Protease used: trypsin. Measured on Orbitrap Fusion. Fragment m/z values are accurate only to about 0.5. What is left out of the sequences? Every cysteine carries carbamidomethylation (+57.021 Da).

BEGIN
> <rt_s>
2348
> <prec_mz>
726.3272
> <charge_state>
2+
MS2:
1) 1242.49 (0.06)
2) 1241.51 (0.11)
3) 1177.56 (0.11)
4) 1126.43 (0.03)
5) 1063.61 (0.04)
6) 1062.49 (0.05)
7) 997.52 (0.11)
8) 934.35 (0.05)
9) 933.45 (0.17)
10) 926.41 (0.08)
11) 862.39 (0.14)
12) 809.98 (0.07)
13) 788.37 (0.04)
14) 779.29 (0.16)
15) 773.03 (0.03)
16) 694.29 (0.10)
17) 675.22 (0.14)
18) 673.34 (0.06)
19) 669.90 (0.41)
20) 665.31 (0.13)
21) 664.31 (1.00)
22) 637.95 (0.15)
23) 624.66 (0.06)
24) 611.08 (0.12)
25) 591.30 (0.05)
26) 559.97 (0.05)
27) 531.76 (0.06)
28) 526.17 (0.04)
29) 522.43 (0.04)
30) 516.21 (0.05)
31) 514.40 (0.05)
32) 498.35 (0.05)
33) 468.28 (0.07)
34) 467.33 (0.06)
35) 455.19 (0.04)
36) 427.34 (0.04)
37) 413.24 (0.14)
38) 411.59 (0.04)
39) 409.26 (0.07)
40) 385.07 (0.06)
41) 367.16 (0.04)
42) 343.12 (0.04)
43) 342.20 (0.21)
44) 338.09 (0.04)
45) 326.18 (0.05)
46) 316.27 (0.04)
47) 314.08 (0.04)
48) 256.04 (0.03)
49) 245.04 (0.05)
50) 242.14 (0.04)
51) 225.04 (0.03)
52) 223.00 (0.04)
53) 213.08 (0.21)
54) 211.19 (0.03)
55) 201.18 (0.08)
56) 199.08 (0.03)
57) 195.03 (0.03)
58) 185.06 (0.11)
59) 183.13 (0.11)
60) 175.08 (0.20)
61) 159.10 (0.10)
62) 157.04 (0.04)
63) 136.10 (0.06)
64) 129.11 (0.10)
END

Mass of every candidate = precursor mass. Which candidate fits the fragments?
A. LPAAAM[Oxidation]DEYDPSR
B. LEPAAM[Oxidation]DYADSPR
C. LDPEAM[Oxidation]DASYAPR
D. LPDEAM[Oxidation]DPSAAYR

Option D.

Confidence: very high, 99%
Peak labels: y6 (664.31) | y12(2+) (669.90) | y1 (175.08) | y7 (779.29) | y6 isotope (665.31) | a2 (183.13) | y9 (997.52) | y11 (1241.51) | y8 (926.41) | y3 (409.26) | imm(Y) (136.10) | b6 (673.34) | y11 isotope (1242.49) | b3 (326.18) | a5 (498.35) | y2 (338.09) | b4 (455.19) | a4 (427.34) | b5 (526.17) | y1-18 (157.04) | b7 (788.37) | y10 (1126.43) | b2 (211.19)